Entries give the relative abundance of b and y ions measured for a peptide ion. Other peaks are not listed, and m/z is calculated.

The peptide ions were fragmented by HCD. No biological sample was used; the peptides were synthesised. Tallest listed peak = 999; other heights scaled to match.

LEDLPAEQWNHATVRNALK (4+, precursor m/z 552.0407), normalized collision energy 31
147.113 [57] = y(1),
243.134 [232] = b(2),
260.197 [11] = y(2),
331.234 [4] = y(3),
358.161 [332] = b(3),
401.251 [4] = y(7)(2+),
436.769 [13] = y(8)(2+),
445.277 [7] = y(4),
471.245 [23] = b(4),
479.928 [3] = y(12)(3+),
505.299 [40] = y(9)(2+),
522.943 [8] = y(13)(3+),
546.622 [24] = y(14)(3+),
562.320 [57] = y(10)(2+),
568.298 [16] = b(5),
578.973 [999] = y(15)(3+),
601.378 [22] = y(5),
616.667 [41] = y(16)(3+),
639.335 [9] = b(6),
655.010 [4] = y(17)(3+),
655.360 [110] = y(11)(2+),
700.446 [15] = y(6),
719.389 [85] = y(12)(2+),
783.910 [202] = y(13)(2+),
801.494 [63] = y(7),
819.429 [272] = y(14)(2+),
867.955 [540] = y(15)(2+),
872.531 [59] = y(8),
924.497 [17] = y(16)(2+),
982.011 [5] = y(17)(2+),
1009.590 [24] = y(9),
1123.633 [16] = y(10)

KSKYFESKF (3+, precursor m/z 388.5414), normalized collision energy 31
166.086 [596] = y(1),
216.134 [999] = b(2),
294.181 [295] = y(2),
381.213 [284] = y(3),
510.256 [260] = y(4),
518.261 [92] = y(8)(2+),
657.324 [211] = y(5),
820.388 [284] = y(6),
870.436 [68] = b(7)

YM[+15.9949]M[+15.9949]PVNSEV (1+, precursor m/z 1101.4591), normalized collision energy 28
311.106 [394] = b(2),
458.141 [793] = b(3),
644.325 [999] = y(6),
654.263 [491] = b(5),
768.305 [286] = b(6),
791.360 [478] = y(7),
855.338 [131] = b(7)